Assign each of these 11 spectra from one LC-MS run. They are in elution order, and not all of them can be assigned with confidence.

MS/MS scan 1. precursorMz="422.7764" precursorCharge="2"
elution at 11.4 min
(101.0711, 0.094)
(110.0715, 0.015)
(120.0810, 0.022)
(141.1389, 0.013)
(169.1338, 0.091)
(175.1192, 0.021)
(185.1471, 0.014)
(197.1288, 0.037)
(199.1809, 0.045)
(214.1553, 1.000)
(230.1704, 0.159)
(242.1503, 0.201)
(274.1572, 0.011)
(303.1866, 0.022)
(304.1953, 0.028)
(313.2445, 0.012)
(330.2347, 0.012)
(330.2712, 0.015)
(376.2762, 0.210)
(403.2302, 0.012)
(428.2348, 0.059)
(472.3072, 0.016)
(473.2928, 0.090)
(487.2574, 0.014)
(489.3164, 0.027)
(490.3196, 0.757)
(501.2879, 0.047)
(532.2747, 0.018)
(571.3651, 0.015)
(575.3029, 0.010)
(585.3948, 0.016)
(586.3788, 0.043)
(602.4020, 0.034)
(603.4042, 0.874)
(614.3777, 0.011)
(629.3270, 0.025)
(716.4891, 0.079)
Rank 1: no confident match

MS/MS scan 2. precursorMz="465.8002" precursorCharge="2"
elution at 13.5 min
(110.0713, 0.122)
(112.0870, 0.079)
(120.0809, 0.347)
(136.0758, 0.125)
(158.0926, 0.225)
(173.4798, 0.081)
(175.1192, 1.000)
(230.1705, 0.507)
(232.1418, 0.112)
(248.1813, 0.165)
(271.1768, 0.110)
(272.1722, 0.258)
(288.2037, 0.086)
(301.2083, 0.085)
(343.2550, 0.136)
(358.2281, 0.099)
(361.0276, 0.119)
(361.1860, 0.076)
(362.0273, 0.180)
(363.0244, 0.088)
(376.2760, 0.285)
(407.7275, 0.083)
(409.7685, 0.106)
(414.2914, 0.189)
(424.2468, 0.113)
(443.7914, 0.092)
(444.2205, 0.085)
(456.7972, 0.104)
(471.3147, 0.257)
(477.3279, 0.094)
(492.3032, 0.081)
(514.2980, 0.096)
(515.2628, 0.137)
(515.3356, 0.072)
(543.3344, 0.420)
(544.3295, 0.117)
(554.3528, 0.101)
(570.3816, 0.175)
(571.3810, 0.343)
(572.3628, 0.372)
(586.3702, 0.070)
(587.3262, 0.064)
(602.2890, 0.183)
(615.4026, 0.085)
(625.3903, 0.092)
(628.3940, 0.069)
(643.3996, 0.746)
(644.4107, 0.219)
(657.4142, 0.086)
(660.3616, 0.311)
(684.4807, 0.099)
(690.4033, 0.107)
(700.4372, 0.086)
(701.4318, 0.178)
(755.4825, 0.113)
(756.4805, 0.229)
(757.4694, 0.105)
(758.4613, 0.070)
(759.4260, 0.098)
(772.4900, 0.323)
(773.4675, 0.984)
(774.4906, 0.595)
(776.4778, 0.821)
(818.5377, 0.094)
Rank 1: [TMT6plex]-GAITAIR - fairly high
From protein: Mitochondrial carrier protein (CHLRE_06g286250v5, A0A2K3DQ02) | Order not fixed by the main ion series: none
Assignments:
175.12 → y1
288.20 → y2
644.41 → y6
358.23 → b2
471.31 → b3
572.36 → b4
643.40 → b5
756.48 → b6
158.09 → y1-NH3
271.18 → y2-NH3
554.35 → b4-H2O
625.39 → b5-H2O
615.40 → a5
456.80 → precursor-H2O++
112.09 → imm. R-NH3
230.17 → intact tag

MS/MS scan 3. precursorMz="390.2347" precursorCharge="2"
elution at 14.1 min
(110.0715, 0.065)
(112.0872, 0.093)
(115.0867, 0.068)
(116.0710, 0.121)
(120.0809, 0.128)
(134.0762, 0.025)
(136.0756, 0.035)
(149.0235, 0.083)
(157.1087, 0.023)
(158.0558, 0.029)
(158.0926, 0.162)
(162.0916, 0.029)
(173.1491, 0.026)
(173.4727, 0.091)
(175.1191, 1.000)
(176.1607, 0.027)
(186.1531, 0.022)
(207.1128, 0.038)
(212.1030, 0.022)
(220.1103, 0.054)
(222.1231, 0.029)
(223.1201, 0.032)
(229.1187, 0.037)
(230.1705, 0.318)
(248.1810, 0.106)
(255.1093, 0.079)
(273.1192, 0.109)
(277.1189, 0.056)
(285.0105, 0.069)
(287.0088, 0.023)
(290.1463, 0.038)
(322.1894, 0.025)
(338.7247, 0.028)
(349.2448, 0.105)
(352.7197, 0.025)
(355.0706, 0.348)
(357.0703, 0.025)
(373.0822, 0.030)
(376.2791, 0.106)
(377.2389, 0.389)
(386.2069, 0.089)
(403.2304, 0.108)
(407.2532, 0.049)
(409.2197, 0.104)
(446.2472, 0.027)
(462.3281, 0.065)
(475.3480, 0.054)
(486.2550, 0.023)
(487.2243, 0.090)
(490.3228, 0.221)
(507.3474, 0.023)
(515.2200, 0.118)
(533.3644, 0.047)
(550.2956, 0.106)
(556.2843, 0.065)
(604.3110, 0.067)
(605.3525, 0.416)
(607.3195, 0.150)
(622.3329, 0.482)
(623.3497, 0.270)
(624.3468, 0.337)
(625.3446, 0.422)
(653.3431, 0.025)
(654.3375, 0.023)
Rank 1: none found

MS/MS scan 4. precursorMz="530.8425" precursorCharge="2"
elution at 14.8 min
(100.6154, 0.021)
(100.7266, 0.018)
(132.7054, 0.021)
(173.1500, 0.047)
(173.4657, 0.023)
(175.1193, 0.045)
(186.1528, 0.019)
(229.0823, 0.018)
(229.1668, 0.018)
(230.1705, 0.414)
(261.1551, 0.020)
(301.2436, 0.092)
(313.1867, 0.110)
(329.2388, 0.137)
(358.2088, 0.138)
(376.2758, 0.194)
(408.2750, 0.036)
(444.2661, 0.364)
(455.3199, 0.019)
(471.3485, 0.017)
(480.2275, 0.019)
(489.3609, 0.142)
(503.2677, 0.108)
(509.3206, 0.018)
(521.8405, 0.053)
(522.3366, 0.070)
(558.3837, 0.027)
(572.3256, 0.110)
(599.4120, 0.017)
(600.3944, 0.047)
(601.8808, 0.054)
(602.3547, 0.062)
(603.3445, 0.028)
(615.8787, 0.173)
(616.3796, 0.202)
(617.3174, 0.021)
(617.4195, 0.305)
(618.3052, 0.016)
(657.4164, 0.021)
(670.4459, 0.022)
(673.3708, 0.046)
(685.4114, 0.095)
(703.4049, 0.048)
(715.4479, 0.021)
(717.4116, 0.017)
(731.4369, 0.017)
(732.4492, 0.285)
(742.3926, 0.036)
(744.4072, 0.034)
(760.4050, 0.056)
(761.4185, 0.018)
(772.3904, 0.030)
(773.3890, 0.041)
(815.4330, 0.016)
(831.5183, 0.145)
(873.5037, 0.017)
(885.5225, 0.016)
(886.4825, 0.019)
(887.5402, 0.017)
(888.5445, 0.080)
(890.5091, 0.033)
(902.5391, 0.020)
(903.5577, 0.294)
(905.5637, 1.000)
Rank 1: none found

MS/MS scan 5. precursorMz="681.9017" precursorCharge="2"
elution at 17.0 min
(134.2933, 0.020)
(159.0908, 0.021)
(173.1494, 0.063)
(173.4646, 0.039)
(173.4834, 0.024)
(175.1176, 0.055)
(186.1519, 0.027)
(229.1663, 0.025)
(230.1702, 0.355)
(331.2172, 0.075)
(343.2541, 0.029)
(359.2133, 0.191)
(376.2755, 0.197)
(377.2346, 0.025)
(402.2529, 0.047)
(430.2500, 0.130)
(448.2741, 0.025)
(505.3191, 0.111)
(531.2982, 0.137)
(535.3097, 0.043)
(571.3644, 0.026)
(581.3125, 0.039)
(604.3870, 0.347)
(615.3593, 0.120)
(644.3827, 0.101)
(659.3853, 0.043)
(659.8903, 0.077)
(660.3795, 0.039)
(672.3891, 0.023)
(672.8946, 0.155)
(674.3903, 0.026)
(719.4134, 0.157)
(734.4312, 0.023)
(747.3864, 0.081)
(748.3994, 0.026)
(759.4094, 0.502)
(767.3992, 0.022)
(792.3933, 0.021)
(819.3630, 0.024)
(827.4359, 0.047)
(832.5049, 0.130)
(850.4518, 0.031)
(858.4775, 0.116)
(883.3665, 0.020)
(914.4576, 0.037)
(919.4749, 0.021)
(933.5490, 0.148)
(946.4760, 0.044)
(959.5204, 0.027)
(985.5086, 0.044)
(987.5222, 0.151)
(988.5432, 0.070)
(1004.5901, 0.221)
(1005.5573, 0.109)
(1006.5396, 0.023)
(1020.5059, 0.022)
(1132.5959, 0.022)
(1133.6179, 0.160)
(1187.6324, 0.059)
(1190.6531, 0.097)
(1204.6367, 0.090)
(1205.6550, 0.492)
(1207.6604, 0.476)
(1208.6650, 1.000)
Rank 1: [TMT6plex]-ELEASVEK[TMT6plex] - very low
Assignments:
376.28 → y1
505.32 → y2
604.39 → y3
1004.59 → y7
359.21 → b1
759.41 → b5
858.48 → b6
987.52 → b7
674.39 → y4-NH3
331.22 → a1
959.52 → a7
672.89 → precursor-H2O++
230.17 → intact tag

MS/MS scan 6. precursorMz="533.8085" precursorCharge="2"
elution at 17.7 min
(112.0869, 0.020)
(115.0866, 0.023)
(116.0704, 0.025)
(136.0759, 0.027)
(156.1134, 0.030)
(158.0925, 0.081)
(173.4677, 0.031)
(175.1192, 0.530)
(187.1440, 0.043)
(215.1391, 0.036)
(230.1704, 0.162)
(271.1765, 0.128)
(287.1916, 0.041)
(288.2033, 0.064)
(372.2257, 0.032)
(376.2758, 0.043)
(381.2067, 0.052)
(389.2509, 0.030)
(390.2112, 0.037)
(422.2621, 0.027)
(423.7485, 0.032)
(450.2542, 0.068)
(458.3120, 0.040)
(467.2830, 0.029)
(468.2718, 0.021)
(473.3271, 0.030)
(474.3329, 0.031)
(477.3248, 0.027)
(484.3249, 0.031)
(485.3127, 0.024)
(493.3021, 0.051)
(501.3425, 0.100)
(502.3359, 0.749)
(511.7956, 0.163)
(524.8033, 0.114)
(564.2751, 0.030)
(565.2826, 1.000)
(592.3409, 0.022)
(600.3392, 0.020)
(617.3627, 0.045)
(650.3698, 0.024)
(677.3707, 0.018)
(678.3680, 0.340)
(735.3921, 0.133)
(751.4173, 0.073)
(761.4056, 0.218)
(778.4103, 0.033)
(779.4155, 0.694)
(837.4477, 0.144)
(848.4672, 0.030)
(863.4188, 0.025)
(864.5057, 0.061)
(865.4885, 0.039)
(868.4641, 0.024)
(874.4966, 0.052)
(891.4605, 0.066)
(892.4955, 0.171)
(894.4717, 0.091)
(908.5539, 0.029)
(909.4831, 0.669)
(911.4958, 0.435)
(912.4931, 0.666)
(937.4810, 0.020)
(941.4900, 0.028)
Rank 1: [TMT6plex]-GYDLTIR - fairly high
From protein: Uncharacterized protein (CHLRE_16g685573v5, A8JBB0) | Order not fixed by the main ion series: none
Assignments:
175.12 → y1
288.20 → y2
389.25 → y3
502.34 → y4
617.36 → y5
287.19 → b1
450.25 → b2
565.28 → b3
678.37 → b4
779.42 → b5
892.50 → b6
158.09 → y1-NH3
271.18 → y2-NH3
372.23 → y3-NH3
484.32 → y4-H2O
485.31 → y4-NH3
600.34 → y5-NH3
761.41 → b5-H2O
874.50 → b6-H2O
422.26 → a2
650.37 → a4
751.42 → a5
864.51 → a6
524.80 → precursor-H2O++
187.14 → int. LT-CO
215.14 → int. LT
112.09 → imm. R-NH3
136.08 → imm. Y
230.17 → intact tag

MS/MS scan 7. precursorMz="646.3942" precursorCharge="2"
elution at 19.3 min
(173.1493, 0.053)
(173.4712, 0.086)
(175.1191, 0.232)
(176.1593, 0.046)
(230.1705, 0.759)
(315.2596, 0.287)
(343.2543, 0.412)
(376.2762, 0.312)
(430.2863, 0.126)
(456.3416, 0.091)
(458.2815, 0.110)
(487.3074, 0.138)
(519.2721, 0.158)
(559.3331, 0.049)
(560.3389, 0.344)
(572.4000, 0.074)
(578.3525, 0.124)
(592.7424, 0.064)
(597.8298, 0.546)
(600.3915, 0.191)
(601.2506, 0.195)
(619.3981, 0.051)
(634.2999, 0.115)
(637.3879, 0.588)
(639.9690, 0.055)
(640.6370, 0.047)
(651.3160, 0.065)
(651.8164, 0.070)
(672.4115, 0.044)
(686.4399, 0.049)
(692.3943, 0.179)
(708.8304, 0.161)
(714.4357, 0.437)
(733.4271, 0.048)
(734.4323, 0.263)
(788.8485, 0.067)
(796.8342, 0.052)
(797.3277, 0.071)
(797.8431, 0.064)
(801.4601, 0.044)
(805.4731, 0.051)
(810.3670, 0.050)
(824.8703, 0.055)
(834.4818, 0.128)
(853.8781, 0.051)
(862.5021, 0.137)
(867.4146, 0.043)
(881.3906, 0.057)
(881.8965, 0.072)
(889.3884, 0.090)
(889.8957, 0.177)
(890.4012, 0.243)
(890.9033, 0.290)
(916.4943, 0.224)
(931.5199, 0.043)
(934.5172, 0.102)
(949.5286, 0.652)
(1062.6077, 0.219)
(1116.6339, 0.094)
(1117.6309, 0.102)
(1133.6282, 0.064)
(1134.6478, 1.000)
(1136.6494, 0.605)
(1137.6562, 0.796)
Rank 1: [TMT6plex]-LGSARSDK[TMT6plex] - low
Assignments:
376.28 → y1
734.43 → y4
805.47 → y5
949.53 → y7
343.25 → b1
487.31 → b3
916.49 → b7
931.52 → y7-H2O
315.26 → a1
637.39 → precursor-H2O++
230.17 → intact tag

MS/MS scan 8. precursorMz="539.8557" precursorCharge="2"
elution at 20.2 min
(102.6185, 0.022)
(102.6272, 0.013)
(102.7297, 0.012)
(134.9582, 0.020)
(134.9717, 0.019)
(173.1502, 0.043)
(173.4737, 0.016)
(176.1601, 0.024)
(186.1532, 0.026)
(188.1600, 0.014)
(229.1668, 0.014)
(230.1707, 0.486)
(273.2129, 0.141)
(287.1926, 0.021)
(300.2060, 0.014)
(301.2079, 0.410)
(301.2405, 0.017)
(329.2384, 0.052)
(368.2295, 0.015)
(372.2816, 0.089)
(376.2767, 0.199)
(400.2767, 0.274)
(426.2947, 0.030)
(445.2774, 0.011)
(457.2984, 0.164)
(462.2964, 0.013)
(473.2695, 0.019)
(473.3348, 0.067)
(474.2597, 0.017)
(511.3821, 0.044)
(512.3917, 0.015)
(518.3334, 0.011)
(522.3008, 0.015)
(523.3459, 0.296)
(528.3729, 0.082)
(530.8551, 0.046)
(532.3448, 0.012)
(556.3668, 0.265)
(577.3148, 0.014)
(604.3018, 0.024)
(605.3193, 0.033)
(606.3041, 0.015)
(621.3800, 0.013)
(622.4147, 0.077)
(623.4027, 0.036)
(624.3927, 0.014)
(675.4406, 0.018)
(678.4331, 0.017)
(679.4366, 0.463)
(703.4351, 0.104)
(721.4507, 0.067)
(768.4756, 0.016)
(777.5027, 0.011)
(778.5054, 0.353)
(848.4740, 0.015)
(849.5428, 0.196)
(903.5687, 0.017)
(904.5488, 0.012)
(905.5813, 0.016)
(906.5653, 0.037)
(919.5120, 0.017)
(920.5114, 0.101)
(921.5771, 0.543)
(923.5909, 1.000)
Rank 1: no reliable match

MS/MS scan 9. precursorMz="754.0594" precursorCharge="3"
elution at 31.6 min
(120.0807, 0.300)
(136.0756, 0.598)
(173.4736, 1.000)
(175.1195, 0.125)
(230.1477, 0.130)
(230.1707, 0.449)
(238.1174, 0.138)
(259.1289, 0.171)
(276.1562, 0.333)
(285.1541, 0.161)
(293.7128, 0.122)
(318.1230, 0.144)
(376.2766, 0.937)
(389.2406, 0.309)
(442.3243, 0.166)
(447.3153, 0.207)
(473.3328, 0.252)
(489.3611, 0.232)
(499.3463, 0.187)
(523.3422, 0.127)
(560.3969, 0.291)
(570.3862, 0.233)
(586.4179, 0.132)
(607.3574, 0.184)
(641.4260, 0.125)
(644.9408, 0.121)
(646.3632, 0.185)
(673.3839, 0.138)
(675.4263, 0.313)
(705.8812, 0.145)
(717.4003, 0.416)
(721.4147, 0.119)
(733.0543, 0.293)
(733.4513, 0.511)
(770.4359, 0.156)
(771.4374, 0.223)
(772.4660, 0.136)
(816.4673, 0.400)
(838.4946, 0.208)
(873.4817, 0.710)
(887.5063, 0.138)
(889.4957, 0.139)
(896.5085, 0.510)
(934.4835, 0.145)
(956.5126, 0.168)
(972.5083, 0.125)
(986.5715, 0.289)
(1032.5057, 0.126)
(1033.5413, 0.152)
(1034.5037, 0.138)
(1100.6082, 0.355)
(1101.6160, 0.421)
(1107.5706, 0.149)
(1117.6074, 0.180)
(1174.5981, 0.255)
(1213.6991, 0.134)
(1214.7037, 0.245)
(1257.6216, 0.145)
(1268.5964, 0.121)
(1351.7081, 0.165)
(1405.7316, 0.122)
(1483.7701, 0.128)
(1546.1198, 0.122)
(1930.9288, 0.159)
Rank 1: [TMT6plex]-VLQYYYDTM[Oxidation]YDAIK[TMT6plex] - high
From protein: FAS1 domain-containing protein (CHLRE_17g745097v5, A0A2K3CS22) | Order not fixed by the main ion series: V1-L2, Y6-D7, T8-M9
Assignments:
376.28 → y1
489.36 → y2
560.40 → y3
675.43 → y4
838.49 → y5
442.32 → b2
570.39 → b3
733.45 → b4
896.51 → b5
1174.60 → b7
1257.62 → b8-H2O
136.08 → imm. Y
230.17 → intact tag

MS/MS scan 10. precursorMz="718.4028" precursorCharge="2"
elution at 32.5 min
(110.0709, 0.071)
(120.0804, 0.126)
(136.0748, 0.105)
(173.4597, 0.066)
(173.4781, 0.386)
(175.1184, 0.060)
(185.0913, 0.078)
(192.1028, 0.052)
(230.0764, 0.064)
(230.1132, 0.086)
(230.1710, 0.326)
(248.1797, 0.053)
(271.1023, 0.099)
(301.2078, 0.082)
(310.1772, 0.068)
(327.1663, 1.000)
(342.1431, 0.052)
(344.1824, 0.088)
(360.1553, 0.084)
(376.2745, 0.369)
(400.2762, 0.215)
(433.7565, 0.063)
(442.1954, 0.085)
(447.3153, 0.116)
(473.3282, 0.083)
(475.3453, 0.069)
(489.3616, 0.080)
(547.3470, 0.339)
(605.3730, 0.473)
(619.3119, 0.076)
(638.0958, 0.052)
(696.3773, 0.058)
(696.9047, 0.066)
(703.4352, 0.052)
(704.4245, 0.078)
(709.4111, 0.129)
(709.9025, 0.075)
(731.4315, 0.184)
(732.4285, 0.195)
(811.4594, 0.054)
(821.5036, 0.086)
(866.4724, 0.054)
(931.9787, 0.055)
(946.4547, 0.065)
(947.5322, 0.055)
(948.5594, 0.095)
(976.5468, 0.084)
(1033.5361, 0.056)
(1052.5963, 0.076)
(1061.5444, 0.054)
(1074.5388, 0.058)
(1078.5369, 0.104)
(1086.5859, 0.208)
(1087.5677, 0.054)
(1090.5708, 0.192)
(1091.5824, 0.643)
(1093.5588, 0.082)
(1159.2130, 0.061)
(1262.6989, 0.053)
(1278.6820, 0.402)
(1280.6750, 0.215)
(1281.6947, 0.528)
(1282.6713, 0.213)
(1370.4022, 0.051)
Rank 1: none found

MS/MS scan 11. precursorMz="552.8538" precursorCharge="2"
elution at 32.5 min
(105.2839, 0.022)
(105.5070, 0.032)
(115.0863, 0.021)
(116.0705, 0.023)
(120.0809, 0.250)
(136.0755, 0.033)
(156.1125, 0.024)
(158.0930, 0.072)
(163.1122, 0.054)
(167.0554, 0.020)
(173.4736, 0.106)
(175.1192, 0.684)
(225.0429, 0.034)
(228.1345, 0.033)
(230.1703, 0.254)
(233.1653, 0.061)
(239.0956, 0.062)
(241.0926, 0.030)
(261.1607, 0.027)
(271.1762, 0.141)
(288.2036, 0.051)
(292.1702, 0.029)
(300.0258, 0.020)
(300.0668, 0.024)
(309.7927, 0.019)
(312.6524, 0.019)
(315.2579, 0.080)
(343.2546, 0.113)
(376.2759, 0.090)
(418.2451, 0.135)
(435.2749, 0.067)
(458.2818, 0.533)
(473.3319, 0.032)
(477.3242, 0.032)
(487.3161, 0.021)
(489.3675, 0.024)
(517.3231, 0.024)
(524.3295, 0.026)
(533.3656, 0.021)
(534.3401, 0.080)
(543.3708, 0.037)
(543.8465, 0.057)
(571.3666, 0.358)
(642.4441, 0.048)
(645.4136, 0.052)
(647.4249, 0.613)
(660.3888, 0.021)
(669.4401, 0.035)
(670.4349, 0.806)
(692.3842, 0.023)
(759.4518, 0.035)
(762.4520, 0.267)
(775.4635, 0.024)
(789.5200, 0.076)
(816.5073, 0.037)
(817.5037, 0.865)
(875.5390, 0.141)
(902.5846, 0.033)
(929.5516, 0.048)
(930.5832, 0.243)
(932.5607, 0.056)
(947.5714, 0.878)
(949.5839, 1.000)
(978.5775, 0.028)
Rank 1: [TMT6plex]-LDIVFIR - fairly high
From protein: Nucleotide-diphospho-sugar transferase domain-containing protein (CHLRE_05g244400v5, A0A2K3DS87) | Order not fixed by the main ion series: none
Assignments:
175.12 → y1
288.20 → y2
435.27 → y3
534.34 → y4
647.42 → y5
762.45 → y6
343.25 → b1
458.28 → b2
571.37 → b3
670.43 → b4
817.50 → b5
930.58 → b6
158.09 → y1-NH3
271.18 → y2-NH3
418.25 → y3-NH3
315.26 → a1
543.37 → a3
642.44 → a4
543.85 → precursor-H2O++
233.17 → int. FI-CO
261.16 → int. FI
120.08 → imm. F
230.17 → intact tag

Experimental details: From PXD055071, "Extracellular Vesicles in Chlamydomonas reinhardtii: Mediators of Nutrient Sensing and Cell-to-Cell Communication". The sample was obtained from Chlamydomonas reinhardtii. Experimental condition: material: extracellular vesicles from culture medium. The proteins were cleaved with trypsin. Which instrument and fragmentation? Orbitrap Fusion and HCD.